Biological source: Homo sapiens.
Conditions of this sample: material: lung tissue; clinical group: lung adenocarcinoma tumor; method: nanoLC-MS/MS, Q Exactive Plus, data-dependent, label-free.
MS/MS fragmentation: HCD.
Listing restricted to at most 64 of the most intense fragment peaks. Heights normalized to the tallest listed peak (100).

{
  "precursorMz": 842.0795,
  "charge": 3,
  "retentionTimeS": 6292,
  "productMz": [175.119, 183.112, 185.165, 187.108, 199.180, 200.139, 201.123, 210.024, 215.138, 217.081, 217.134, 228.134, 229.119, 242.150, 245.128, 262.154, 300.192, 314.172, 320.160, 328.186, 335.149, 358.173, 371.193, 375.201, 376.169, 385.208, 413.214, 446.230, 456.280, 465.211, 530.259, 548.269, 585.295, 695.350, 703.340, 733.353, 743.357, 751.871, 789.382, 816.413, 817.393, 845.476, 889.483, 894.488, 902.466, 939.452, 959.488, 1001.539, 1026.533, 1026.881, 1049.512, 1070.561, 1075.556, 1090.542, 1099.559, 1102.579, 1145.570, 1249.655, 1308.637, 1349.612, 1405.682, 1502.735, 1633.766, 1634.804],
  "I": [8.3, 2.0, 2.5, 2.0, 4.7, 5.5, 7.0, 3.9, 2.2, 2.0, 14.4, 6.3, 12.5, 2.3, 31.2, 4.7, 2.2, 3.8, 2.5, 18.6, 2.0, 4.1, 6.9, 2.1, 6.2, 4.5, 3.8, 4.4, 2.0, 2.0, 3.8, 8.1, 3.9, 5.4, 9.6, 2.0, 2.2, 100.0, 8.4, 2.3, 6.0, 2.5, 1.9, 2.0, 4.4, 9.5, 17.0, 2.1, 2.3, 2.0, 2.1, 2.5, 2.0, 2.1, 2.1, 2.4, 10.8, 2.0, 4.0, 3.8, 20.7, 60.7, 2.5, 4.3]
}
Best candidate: LDVVGYPFMPPYWGLGFHLC[Carbamidomethyl]R (0.99)
Molecular formula: C122H170N28O27S2
Calculated monoisotopic mass: 2523.2232 Da
Intensity explained: 79%
Backbone bonds with an ion: 14 of 20
Protein match: Lysosomal alpha-glucosidase (GAA, P10253)
Precursor neutral mass: 2523.217 Da
Order taken from the database: L1-D2, V4-Y6, P7-F8, G16-F17, H18-L19
Assigned peaks: 175.119 -> y1, 335.149 -> y2, 585.295 -> y4, 789.382 -> y6, 902.466 -> y7, 959.488 -> y8, 1145.570 -> y9, 1308.637 -> y10, 1405.682 -> y11, 703.340 -> y11²⁺, 1502.735 -> y12, 751.871 -> y12²⁺, 1633.766 -> y13, 817.393 -> y13²⁺, 939.452 -> y15²⁺, 229.119 -> b2, 328.186 -> b3, 358.173 -> y5-NH3²⁺, 743.357 -> y12-NH3²⁺, 201.123 -> a2, 300.192 -> a3, 217.134 -> internal PF-CO, 228.134 -> internal GLG, 245.128 -> internal PF, 314.172 -> internal DVV, 320.160 -> internal VGY, 371.193 -> internal DVVG, 375.201 -> internal GLGF, 376.169 -> internal PFM, 465.211 -> internal GYPF